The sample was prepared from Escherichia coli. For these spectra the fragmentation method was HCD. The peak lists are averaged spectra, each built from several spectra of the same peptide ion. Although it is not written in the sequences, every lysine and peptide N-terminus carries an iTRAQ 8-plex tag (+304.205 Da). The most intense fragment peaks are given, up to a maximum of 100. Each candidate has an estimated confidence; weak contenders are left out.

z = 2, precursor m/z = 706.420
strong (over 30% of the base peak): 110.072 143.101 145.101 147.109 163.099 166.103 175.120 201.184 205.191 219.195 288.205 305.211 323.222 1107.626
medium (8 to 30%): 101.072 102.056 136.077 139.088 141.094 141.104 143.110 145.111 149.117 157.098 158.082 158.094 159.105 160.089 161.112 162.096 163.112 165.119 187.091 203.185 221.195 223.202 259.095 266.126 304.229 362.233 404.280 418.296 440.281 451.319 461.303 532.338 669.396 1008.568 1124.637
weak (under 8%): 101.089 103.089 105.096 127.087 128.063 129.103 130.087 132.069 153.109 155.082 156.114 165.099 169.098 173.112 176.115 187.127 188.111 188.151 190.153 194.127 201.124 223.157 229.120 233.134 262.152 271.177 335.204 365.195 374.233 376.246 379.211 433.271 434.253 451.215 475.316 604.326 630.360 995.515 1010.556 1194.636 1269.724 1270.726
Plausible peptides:
1. VGAHIINDIR - very high, 99%
Monoisotopic mass: 1410.8250 Da | Backbone bonds with an ion: 7 of 9 | Protein match: Dihydropteroate synthase (folP, P0AC13) | Location: 109-118 | Species: Escherichia coli
Annotated peaks: 175.120 y1 +R; 288.205 y2 +I; 630.360 y5 +IND; 1008.568 y9; 404.280 b1 +V; 461.303 b2 +G; 532.338 b3 +A; 669.396 b4 +H; 1124.637 b8; 158.094 y1-NH3; 271.177 y2-NH3; 1107.626 b8-NH3; 266.126 GAH internal; 379.211 GAHI internal; 110.072 immonium H; 305.211 whole tag